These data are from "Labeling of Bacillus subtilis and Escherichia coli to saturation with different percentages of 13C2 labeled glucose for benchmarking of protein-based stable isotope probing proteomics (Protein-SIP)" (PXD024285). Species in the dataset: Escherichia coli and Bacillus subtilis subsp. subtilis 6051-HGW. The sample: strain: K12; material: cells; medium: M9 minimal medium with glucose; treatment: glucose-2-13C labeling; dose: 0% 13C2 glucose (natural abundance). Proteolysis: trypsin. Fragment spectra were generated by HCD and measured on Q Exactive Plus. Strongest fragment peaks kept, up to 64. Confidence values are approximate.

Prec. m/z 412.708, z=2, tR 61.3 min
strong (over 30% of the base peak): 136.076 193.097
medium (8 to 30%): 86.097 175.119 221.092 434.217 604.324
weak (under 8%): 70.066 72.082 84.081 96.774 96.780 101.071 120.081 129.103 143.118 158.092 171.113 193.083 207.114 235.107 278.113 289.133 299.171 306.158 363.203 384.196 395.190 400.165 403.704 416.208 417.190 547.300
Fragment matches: 193.097 is a2 | 136.076 is imm. Y | 604.324 is y5 | 434.217 is y3 | 221.092 is b2 | 86.097 is imm. L/I | 175.119 is y1 | 278.113 is b3 | 143.118 is internal GL-28 | 306.158 is y2 | 547.300 is y4 | 403.704 is precursor-18^2 | 101.071 is imm. Q | 299.171 is internal GLQ | 289.133 is y2-17 | 158.092 is y1-17 | 417.190 is y3-17 | 416.208 is y3-18 | 171.113 is internal GL | 384.196 is y6^2
Leading candidate: GYGLQMR (confidence 99%)
Mods: none
Formula: C35H57N11O10S
Calculated mass: 823.4011 Da
Protein: UPF0304 protein YfbU (yfbU, Q8XCV1)
Location: 39-45
Measured neutral mass: 823.401 Da